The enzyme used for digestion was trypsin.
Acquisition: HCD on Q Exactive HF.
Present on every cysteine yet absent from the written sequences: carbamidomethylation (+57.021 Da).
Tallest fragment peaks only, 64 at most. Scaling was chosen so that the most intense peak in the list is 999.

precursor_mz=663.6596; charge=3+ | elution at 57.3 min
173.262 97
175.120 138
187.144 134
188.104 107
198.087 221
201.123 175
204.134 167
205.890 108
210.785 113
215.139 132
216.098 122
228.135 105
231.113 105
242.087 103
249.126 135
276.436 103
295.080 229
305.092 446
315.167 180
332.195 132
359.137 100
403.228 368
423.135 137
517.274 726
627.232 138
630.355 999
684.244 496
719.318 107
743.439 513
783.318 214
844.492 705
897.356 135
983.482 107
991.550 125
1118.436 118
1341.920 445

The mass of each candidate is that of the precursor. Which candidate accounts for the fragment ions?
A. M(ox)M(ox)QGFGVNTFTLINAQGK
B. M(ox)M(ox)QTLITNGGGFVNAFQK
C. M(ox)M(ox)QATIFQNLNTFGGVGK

A, M(ox)M(ox)QGFGVNTFTLINAQGK.

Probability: 99%
Interpreted peaks: 187.144 (int TL-CO) | 188.104 (int NT-CO) | 198.087 (int NT-H2O) | 204.134 (y2) | 215.139 (int TL) | 216.098 (int NT) | 228.135 (int IN) | 295.080 (b2) | 315.167 (y3-NH3) | 332.195 (y3) | 359.137 (b3-CH4SO) | 403.228 (y4) | 423.135 (b3) | 517.274 (y5) | 627.232 (b5) | 630.355 (y6) | 684.244 (b6) | 719.318 (b7-CH4SO) | 743.439 (y7) | 783.318 (b7) | 844.492 (y8) | 897.356 (b8) | 991.550 (y9)